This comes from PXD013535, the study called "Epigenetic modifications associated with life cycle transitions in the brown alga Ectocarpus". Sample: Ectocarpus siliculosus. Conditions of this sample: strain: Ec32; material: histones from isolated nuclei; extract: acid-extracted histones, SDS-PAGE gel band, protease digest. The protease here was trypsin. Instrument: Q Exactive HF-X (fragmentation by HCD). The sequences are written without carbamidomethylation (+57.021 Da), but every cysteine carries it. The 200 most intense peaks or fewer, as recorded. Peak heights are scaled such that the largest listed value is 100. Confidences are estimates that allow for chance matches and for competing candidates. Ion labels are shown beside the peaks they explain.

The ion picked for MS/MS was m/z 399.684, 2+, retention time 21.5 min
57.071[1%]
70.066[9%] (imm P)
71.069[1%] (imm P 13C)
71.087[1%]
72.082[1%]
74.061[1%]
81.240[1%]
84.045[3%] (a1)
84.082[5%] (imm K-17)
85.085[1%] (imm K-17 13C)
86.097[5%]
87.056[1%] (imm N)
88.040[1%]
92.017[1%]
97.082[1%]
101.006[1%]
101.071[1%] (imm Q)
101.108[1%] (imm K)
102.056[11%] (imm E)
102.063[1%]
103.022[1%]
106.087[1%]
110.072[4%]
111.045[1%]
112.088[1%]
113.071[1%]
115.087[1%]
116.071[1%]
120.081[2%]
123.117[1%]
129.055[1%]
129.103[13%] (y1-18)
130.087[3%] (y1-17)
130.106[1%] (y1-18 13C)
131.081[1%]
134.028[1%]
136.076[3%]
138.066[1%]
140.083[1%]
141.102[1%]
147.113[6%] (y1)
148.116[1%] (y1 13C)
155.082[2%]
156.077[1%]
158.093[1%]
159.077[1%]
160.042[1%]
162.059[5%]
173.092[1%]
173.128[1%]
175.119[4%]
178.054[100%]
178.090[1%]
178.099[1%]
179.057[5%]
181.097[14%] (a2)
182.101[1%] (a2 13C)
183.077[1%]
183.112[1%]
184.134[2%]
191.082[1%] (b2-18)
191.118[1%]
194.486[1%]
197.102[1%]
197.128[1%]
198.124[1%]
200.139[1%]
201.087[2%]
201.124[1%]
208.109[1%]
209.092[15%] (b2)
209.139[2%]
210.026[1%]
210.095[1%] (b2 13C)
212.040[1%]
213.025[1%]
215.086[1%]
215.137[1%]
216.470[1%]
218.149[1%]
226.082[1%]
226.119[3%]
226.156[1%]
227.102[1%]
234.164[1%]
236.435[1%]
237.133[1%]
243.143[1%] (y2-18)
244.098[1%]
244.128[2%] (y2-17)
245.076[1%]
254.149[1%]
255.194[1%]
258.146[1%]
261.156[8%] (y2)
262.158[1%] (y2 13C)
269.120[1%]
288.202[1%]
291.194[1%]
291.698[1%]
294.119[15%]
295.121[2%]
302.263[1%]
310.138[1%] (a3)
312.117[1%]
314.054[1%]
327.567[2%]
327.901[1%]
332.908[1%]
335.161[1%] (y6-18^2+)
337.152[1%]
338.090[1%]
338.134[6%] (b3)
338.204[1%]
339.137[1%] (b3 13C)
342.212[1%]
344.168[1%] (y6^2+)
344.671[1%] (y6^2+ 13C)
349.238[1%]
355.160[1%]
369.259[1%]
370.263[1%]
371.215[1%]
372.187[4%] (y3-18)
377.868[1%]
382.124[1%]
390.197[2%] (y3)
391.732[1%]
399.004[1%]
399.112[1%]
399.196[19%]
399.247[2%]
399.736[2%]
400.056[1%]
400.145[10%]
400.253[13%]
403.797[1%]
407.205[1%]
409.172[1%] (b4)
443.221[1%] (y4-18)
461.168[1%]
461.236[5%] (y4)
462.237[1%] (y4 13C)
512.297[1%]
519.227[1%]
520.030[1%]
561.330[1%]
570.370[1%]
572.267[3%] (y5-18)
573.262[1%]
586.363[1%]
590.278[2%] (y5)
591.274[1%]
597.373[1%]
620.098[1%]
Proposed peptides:
* [Gln->pyro-Glu]-QPEAENK: 0.99
Modifications: cyclisation to pyroglutamate on the N-terminus | Calculated mass: 797.3555 Da | Backbone bonds with an ion: 6 of 6 | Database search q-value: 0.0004 | From protein: ATP synthase F0 sector subunit C (atpH, D1J793) | Position in protein: 42-48 | Observed mass: 797.353 Da